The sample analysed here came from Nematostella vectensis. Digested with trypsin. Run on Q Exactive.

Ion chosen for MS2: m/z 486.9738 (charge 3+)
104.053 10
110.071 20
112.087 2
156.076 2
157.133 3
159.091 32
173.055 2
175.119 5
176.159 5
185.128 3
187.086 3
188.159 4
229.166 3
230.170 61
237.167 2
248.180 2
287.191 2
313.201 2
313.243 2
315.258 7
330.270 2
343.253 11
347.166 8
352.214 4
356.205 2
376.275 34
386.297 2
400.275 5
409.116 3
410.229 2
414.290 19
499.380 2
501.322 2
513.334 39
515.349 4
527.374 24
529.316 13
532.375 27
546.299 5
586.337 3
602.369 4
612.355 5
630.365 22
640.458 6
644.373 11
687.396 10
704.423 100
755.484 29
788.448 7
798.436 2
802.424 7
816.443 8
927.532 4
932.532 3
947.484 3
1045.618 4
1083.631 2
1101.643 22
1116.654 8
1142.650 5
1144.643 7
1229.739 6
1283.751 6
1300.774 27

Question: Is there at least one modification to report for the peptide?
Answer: Yes. Reportable: a TMT 6/10/11-plex tag on the N-terminus and a TMT 6/10/11-plex tag on K9.

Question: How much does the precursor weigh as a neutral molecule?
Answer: Neutral mass: 1457.900 Da; formula: (m/z − 1.00728) × 3.

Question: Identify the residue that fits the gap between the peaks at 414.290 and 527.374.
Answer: It works out to 113.084, which fits leucine or isoleucine (L/I) (residue mass 113.084).

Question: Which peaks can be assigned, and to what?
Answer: y1 (376.28) | y2 (532.38) | y4 (704.42) | y5(2+) (410.23) | y6 (932.53) | y7 (1045.62) | y8 (1116.65) | b1 (343.25) | b2 (414.29) | b3 (527.37) | b4 (640.46) | b5 (755.48) | b7 (927.53) | b8 (1083.63) | y2-NH3 (515.35) | y4-NH3 (687.40) | y5-NH3 (802.42) | a1 (315.26) | a2 (386.30) | a3 (499.38) | int(AL-CO) (157.13) | int(DG) (173.06) | int(AL) (185.13) | R-NH3 immonium (112.09) | cleaved tag (230.17)

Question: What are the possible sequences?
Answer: [TMT6plex]-LALLDGDRK[TMT6plex], probability 0.99

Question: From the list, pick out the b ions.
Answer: b1, b2, b3, b4, b5, b7 and b8.

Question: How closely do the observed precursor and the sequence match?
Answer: Theory gives m/z 486.9730; the error is then +1.7 ppm.